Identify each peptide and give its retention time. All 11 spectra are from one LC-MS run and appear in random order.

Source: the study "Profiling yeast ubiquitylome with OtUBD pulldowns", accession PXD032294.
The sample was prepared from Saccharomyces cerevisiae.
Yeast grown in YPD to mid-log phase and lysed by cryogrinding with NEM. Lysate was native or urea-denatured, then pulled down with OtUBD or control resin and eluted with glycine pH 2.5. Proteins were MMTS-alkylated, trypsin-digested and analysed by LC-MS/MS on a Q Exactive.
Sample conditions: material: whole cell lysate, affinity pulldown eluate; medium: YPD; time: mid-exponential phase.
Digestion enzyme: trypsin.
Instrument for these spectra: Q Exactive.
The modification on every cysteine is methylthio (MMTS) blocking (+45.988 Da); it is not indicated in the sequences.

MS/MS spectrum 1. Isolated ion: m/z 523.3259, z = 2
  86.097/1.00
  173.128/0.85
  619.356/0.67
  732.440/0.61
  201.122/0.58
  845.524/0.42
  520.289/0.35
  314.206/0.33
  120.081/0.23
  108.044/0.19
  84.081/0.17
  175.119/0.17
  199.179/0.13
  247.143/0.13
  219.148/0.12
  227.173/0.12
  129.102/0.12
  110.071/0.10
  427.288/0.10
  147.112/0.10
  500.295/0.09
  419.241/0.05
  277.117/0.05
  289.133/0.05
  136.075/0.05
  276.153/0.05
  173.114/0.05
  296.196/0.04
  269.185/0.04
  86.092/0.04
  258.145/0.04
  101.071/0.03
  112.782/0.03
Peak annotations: {"175.119": "y1", "419.241": "y3", "520.289": "y4", "619.356": "y5", "732.440": "y6", "845.524": "y7", "201.122": "b2", "314.206": "b3", "427.288": "b4", "289.133": "y2-NH3", "296.196": "b3-H2O", "173.128": "a2", "199.179": "int. LL-CO", "227.173": "int. LL", "86.097": "immonium L/I"}
Leading candidate: SLLLVTLMR, probability 99%
Eluted at 153.1 min

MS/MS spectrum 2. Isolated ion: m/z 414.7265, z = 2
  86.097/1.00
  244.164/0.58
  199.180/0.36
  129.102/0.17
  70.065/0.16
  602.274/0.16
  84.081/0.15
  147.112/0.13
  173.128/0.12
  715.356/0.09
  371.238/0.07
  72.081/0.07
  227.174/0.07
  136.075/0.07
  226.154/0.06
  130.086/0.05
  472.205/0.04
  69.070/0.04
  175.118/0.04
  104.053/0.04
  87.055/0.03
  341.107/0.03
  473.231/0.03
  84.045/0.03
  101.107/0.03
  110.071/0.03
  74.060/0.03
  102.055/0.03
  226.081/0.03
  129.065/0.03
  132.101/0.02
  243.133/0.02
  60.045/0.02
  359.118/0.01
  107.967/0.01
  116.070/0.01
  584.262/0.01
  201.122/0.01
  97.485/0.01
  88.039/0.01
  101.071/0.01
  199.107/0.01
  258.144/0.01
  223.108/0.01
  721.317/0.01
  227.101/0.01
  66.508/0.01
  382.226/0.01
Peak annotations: {"147.112": "y1", "244.164": "y2", "473.231": "y4", "602.274": "y5", "715.356": "y6", "227.174": "b2", "129.102": "y1-H2O", "130.086": "y1-NH3", "226.154": "y2-H2O", "584.262": "y5-H2O", "199.180": "a2", "243.133": "int. IE", "341.107": "int. END-H2O", "359.118": "int. END", "472.205": "int. IEND", "70.065": "immonium P", "84.045": "immonium E-H2O", "84.081": "immonium K-NH3", "86.097": "immonium L/I", "87.055": "immonium N", "88.039": "immonium D", "101.107": "immonium K", "102.055": "immonium E"}
Leading candidate: IIENDPK, probability 99%
Eluted at 29.3 min

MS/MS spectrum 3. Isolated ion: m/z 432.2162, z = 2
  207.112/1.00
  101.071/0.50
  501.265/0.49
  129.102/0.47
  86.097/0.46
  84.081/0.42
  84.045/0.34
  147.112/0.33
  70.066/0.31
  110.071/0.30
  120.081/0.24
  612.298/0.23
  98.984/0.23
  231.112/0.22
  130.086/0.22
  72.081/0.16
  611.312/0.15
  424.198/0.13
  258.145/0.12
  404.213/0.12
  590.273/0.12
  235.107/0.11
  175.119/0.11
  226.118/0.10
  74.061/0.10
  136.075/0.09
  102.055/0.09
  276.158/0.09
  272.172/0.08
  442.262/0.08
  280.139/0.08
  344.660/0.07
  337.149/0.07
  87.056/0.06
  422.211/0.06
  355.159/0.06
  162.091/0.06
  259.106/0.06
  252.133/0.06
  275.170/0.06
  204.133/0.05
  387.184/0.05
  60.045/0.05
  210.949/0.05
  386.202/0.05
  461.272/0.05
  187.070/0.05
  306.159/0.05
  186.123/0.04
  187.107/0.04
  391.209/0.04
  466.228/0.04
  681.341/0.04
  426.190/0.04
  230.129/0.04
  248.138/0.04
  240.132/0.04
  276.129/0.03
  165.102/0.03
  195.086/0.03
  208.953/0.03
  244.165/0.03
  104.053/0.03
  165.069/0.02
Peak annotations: {"147.112": "y1", "276.158": "y2", "404.213": "y3", "501.265": "y4", "235.107": "b2", "129.102": "y1-H2O", "130.086": "y1-NH3", "258.145": "y2-H2O", "386.202": "y3-H2O", "387.184": "y3-NH3", "611.312": "y5-H2O", "612.298": "y5-NH3", "306.159": "y5-H2O++", "60.045": "a1", "207.112": "a2", "226.118": "int. QP", "337.149": "int. PQE-H2O", "355.159": "int. PQE", "70.066": "immonium P", "84.045": "immonium E-H2O", "84.081": "immonium K-NH3", "101.071": "immonium Q", "102.055": "immonium E", "120.081": "immonium F"}
Leading candidate: SFQPQEK, probability 99%
Eluted at 32.5 min

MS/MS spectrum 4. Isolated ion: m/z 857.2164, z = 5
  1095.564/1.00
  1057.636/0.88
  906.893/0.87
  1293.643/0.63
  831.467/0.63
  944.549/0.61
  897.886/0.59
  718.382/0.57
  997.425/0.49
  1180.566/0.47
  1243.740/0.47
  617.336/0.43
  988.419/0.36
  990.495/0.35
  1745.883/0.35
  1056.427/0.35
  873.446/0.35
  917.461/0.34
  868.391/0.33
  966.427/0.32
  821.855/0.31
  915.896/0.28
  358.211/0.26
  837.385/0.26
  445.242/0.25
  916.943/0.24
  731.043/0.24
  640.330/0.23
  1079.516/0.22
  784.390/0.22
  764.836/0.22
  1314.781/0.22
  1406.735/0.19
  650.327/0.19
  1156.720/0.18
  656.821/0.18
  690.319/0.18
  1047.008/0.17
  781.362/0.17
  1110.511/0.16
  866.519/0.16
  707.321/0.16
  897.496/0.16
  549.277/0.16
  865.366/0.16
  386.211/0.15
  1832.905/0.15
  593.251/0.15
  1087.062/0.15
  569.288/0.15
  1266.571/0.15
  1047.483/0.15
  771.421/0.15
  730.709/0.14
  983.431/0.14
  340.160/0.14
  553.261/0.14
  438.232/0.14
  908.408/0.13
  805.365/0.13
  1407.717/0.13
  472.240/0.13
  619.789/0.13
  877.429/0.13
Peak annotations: {"438.232": "y3", "553.261": "y4", "690.319": "y5", "837.385": "y6", "966.427": "y7", "1079.516": "y8", "1180.566": "y9", "1293.643": "y10", "1406.735": "y11", "1745.883": "y14", "873.446": "y14++", "1832.905": "y15", "990.495": "y16++", "1095.564": "y18++", "730.709": "y18+++", "1056.427": "b9", "1266.571": "b11", "707.321": "b12++", "764.836": "b13++", "821.855": "b14++", "865.366": "b15++", "915.896": "b16++", "997.425": "b17++", "1087.062": "y18-NH3++", "906.893": "b16-H2O++", "988.419": "b17-H2O++", "340.160": "int. PNQ", "358.211": "int. PIF", "445.242": "int. PIFS", "731.043": "y18+++ iso1"}
Leading candidate: SIYHSDTDHPIFDNSTYVPIFSPNQILTLEFHDYQK, probability 99%
Eluted at 159.9 min

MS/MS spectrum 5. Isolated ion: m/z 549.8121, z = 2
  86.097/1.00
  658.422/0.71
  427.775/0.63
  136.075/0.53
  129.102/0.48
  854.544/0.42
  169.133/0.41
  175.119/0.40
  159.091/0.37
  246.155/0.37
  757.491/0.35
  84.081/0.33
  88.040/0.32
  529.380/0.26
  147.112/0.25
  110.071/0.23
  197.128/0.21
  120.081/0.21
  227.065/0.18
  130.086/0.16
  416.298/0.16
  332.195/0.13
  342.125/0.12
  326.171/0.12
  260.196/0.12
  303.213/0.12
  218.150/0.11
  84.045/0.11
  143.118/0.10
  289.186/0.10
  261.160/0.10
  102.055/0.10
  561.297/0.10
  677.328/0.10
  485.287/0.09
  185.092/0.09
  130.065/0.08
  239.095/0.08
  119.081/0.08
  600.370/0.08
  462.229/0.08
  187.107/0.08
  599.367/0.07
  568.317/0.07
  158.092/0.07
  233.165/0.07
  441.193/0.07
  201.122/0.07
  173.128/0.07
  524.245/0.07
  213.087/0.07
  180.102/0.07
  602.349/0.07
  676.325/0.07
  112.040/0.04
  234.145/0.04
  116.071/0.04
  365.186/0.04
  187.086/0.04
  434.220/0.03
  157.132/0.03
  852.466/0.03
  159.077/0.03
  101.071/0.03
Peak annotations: {"175.119": "y1", "303.213": "y2", "416.298": "y3", "529.380": "y4", "658.422": "y5", "757.491": "y6", "854.544": "y7", "427.775": "y7++", "485.287": "y8++", "342.125": "b3", "441.193": "b4", "158.092": "y1-NH3", "227.065": "b2-H2O", "102.055": "a1", "169.133": "int. PV-CO", "185.092": "int. DP-CO", "197.128": "int. PV", "213.087": "int. DP", "326.171": "int. PVE", "84.045": "immonium E-H2O", "84.081": "immonium K-NH3", "86.097": "immonium L/I", "88.040": "immonium D"}
Leading candidate: [+42.0106]-SDPVELLKR, probability 99%
Eluted at 101.7 min

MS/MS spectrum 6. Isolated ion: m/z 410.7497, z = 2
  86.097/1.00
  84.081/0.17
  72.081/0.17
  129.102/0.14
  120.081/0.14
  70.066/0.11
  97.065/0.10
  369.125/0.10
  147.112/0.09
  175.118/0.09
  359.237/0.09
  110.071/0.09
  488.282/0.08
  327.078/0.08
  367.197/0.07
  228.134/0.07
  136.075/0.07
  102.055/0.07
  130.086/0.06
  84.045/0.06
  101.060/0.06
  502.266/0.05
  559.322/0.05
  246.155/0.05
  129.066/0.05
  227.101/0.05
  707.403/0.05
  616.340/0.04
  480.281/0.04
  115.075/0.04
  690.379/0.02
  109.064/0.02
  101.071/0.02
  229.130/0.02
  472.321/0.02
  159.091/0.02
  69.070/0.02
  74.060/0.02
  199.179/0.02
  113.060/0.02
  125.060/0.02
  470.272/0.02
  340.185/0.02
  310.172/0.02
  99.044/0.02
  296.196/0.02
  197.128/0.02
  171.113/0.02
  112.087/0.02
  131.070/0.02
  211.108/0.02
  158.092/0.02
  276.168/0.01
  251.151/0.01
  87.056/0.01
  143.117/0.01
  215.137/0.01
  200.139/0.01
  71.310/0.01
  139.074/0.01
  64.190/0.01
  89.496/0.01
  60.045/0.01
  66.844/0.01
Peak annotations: {"147.112": "y1", "310.172": "y2", "367.197": "y3", "480.281": "y4", "707.403": "y6", "228.134": "b2", "129.102": "y1-H2O", "130.086": "y1-NH3", "690.379": "y6-NH3", "211.108": "b2-NH3", "200.139": "a2", "84.081": "immonium K-NH3", "86.097": "immonium L/I", "87.056": "immonium N", "136.075": "immonium Y"}
Leading candidate: LNLLGYK, probability 99%
Eluted at 97.8 min

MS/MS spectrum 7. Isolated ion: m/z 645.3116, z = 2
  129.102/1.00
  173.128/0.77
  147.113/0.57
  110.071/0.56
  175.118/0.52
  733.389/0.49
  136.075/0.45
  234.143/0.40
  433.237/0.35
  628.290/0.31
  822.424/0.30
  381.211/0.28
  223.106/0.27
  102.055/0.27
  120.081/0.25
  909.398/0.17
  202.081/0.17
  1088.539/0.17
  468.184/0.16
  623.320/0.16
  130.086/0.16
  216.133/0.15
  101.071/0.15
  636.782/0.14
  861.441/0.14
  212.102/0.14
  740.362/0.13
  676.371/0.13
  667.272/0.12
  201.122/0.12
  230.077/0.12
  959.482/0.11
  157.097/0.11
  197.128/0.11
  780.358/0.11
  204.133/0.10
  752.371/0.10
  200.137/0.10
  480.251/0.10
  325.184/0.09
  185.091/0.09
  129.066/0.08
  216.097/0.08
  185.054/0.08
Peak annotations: {"147.113": "y1", "234.143": "y2", "381.211": "y3", "822.424": "y7", "959.482": "y8", "480.251": "y8++", "1088.539": "y9", "202.081": "b2", "468.184": "b4", "667.272": "b6", "780.358": "b7", "909.398": "b8", "129.102": "y1-H2O", "130.086": "y1-NH3", "216.133": "y2-H2O", "733.389": "y6-H2O", "185.054": "b2-NH3", "636.782": "parent-NH3++", "101.071": "immonium Q", "102.055": "immonium E", "110.071": "immonium H", "120.081": "immonium F"}
Leading candidate: SNEHAQLEFSK, probability 99%
Eluted at 51.4 min

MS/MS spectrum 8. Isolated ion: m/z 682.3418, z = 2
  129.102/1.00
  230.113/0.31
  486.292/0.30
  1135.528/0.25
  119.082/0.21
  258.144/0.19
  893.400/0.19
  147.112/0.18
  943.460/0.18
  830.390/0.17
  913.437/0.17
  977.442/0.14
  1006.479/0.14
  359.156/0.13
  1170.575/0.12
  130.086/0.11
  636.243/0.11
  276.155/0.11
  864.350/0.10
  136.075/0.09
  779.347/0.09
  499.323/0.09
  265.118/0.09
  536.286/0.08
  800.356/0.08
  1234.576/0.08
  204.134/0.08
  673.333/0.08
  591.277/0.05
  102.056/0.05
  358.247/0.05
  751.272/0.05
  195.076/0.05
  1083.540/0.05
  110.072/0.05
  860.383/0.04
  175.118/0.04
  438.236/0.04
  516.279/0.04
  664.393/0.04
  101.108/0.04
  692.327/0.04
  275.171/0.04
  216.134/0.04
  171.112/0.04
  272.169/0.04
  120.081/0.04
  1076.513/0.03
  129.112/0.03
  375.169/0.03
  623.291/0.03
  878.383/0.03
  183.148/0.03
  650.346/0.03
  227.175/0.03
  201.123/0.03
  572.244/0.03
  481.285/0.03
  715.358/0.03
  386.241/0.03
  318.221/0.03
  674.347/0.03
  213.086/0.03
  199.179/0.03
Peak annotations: {"147.112": "y1", "276.155": "y2", "486.292": "y4", "715.358": "y6", "830.390": "y7", "943.460": "y8", "536.286": "y9++", "878.383": "b7", "129.102": "y1-H2O", "130.086": "y1-NH3", "258.144": "y2-H2O", "516.279": "b4-H2O", "860.383": "b7-H2O", "102.056": "a1", "265.118": "a2", "673.333": "parent-H2O++", "101.108": "immonium K", "136.075": "immonium Y"}
Leading candidate: EYKIDNDPIEK, probability 99%
Eluted at 62.8 min

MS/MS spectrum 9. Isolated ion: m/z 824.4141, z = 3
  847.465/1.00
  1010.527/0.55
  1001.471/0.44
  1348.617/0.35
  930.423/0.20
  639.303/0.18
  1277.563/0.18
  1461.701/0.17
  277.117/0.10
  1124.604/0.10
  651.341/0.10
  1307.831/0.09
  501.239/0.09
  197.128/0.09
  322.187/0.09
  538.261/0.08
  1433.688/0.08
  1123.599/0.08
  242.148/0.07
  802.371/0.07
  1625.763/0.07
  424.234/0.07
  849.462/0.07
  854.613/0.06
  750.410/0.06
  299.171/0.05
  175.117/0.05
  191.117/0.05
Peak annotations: {"175.117": "y1", "322.187": "y2", "538.261": "y4", "651.341": "y5", "750.410": "y6", "847.465": "y7", "424.234": "y7++", "1010.527": "y8", "1123.599": "y9", "639.303": "b5", "802.371": "b6", "930.423": "b7", "1001.471": "b8", "501.239": "b8++", "1277.563": "b10", "1348.617": "b11", "1461.701": "b12", "197.128": "int. PV", "277.117": "int. FE", "1124.604": "y9 iso1"}
Leading candidate: [-17.0265]-QREEIYQAFEAIYPVLSEFR, probability 99%
Eluted at 171.7 min

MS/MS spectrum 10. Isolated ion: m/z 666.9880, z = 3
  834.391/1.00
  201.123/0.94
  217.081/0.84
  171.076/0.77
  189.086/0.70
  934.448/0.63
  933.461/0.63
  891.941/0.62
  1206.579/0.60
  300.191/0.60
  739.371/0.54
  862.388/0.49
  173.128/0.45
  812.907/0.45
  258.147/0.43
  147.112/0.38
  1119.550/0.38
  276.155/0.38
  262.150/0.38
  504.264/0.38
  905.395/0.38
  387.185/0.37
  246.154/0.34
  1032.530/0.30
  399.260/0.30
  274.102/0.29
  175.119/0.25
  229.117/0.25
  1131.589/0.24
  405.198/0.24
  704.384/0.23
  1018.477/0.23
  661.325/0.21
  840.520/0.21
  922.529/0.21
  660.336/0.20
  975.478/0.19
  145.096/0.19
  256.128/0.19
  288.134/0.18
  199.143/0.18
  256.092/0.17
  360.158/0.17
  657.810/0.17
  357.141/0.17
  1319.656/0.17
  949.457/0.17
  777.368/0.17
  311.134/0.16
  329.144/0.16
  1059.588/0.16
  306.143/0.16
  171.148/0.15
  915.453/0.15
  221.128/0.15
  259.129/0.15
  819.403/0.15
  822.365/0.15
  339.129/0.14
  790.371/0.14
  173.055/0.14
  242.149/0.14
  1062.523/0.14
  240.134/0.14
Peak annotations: {"147.112": "y1", "276.155": "y2", "405.198": "y3", "504.264": "y4", "704.384": "y6", "819.403": "y7", "934.448": "y8", "1062.523": "y9", "1119.550": "y10", "1206.579": "y11", "1319.656": "y12", "660.336": "y12++", "739.371": "y14++", "812.907": "y15++", "891.941": "y17++", "949.457": "y18++", "217.081": "b2", "274.102": "b3", "862.388": "b17++", "258.147": "y2-H2O", "259.129": "y2-NH3", "387.185": "y3-H2O", "256.092": "b3-H2O", "357.141": "b4-H2O", "189.086": "a2", "661.325": "parent-NH3+++", "173.055": "int. DG", "173.128": "int. LS-CO", "201.123": "int. LS", "229.117": "int. VE", "288.134": "int. GTF-H2O", "300.191": "int. SIV", "306.143": "int. GTF"}
Leading candidate: TDGTFGTLSGKDDSIVEEK, probability 99%
Eluted at 88.6 min

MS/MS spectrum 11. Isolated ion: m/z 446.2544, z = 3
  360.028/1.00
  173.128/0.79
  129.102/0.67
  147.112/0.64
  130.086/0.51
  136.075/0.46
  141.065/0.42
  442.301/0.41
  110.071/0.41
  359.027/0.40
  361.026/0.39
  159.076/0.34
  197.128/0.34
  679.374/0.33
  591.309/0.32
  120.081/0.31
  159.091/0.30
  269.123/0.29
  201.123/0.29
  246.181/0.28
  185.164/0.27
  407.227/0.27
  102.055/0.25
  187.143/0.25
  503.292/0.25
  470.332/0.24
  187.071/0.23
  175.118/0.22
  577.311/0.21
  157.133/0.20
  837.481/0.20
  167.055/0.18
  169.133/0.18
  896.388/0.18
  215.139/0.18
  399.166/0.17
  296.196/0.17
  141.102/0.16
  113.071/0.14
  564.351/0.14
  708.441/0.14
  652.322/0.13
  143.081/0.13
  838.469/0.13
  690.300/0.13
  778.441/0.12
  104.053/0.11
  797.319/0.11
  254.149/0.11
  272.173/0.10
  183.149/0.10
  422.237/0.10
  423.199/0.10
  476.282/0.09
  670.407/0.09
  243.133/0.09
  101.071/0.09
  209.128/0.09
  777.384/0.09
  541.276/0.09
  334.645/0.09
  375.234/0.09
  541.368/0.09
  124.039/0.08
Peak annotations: {"147.112": "y1", "187.143": "y3++", "470.332": "y4", "708.441": "y6", "837.481": "y7", "187.071": "b2", "129.102": "y1-H2O", "130.086": "y1-NH3", "159.076": "a2", "102.055": "immonium E", "110.071": "immonium H"}
Leading candidate: GELSIETHPLLK, probability 99%
Eluted at 94.1 min